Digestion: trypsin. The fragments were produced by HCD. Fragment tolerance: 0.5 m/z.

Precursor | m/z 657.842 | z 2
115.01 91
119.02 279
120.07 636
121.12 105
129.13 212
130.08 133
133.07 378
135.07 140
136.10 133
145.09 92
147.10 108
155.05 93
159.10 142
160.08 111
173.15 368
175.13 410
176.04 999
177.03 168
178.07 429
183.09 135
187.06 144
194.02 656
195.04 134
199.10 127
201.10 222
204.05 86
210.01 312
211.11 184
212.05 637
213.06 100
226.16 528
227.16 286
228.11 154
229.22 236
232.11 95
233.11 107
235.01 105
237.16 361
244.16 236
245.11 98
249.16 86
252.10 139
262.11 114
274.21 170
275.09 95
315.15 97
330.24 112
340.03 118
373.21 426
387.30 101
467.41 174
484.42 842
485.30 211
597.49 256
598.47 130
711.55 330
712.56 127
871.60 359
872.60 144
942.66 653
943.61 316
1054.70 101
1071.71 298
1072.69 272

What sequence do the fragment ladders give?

At charge 2+, a precursor m/z of 657.842 gives a neutral mass of 1313.669 Da.

y ladder, read from the C-terminal end, beginning with water plus a proton (19.018):
y1 175.13: +156.11 = R
y2 274.21: +99.08 = V
y3 387.30: +113.09 = L/I
y4 484.42: +97.12 = P
y5 597.49: +113.07 = L/I
y6 711.55: +114.06 = N
y7 871.60: +160.05 = C(+57.02)
y8 942.66: +71.06 = A
y9 1071.71: +129.05 = E
From the last y ion to the whole peptide (MH+): 242.97 = a gap, perhaps D + K/Q, or E + N, or G + W, or R + S

Starting from a proton (1.007), the b series reads from the N-terminus:
b(n) 145.09: +144.08 = a gap, perhaps G + S
b(n) 244.16: +99.07 = V
b(n) 373.21: +129.05 = E

The steps fix (144.08 Da)VEAC[Carbamidomethyl]NLPLVR, where a mass stands for residues that they leave open. Any L could be I.

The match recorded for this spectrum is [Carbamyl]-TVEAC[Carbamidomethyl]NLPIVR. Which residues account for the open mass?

Gap 144.08 -> [Carbamyl]-T (144.053)
The peptide's calculated mass is 1313.676 Da.

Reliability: 90%
Fragment annotation:
ion	m/z
y1	175.13
y2	274.21
y3	387.30
y4	484.42
y5	597.49
y6	711.55
y7	871.60
y8	942.66
y9	1071.71
b1	145.09
b2	244.16
b3	373.21
y4-17	467.41
b2-18	226.16
y4 iso1	485.30
y5 iso1	598.47
y6 iso1	712.56
y7 iso1	872.60
y8 iso1	943.61